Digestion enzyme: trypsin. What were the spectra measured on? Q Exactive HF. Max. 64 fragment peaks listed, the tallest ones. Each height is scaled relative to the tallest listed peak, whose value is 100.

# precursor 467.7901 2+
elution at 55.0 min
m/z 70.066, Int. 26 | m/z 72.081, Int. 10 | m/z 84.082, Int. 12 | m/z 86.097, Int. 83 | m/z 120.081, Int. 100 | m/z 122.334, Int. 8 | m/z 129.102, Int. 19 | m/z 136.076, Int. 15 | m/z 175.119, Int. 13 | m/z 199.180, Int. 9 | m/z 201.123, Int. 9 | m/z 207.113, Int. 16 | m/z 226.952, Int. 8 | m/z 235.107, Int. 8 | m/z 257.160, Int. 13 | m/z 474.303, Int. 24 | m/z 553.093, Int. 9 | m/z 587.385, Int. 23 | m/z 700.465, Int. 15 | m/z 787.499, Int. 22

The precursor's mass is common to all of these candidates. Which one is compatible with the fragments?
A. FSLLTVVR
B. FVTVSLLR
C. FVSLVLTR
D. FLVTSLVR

A, i.e. FSLLTVVR.

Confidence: firm, 99%
Peak identities: 72.081 (imm V) | 86.097 (imm L/I) | 120.081 (imm F) | 175.119 (y1) | 201.123 (int. SL) | 207.113 (a2) | 235.107 (b2) | 257.160 (y2-NH3) | 474.303 (y4) | 587.385 (y5) | 700.465 (y6) | 787.499 (y7)